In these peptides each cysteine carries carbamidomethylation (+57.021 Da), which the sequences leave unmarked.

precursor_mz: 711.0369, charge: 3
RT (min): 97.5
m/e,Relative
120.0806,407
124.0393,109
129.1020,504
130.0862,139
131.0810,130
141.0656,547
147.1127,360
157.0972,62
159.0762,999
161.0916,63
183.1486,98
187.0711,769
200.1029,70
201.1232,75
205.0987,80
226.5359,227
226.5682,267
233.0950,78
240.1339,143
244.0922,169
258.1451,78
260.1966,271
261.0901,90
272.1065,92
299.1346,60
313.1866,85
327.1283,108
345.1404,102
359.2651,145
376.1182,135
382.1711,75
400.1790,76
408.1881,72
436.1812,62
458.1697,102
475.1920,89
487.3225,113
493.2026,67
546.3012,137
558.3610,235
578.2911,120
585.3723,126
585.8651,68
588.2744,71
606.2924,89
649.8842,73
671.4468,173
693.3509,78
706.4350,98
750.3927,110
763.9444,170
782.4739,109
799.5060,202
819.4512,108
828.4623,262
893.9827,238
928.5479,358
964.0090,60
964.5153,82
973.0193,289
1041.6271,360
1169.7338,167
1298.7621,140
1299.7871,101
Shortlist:
1) GEGTMEDIEKLEQLAQVIK: very strong, 99%
Mods: none
Chemical formula: C91H155N23O33S
Calculated mass: 2130.0878 Da
Mass error: +0.5 ppm
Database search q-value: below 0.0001
Source protein: NADH:ubiquinone oxidoreductase, NADH-binding (51 kD) subunit (Ferpe_1118, H9UCH6)
Residues: 480-498
Taxon: Fervidobacterium pennivorans
Measured neutral mass: 2130.089 Da
Stretches of unproven order: G1-E2
Peak identities: y1 = 147.1127; y2 = 260.1966; y3 = 359.2651; y4 = 487.3225; y5 = 558.3610; y6 = 671.4468; y7 = 799.5060; y8 = 928.5479; y9 = 1041.6271; y10 = 1169.7338; y10²⁺ = 585.3723; y11 = 1298.7621; y11²⁺ = 649.8842; y12²⁺ = 706.4350; y13²⁺ = 763.9444; y14²⁺ = 828.4623; y15²⁺ = 893.9827; y17²⁺ = 973.0193; b2 = 187.0711; b3 = 244.0922; b4 = 345.1404; y1-H2O = 129.1020; y1-NH3 = 130.0862; y7-NH3 = 782.4739; y14-H2O²⁺ = 819.4512; y17-H2O²⁺ = 964.0090; y17-NH3²⁺ = 964.5153; b4-H2O = 327.1283; b5-H2O = 458.1697; a2 = 159.0762; internal AQ = 200.1029; internal TM-CO = 205.0987; internal TM = 233.0950; internal EK-H2O = 240.1339; internal EK = 258.1451; internal ME = 261.0901; internal QLA = 313.1866; internal MED = 376.1182

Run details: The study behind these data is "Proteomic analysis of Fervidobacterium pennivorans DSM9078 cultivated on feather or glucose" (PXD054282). This sample is of Fervidobacterium pennivorans DSM 9078 origin. Enzymatic digestion was performed using trypsin. The mass spectrometer was Orbitrap Exploris 480.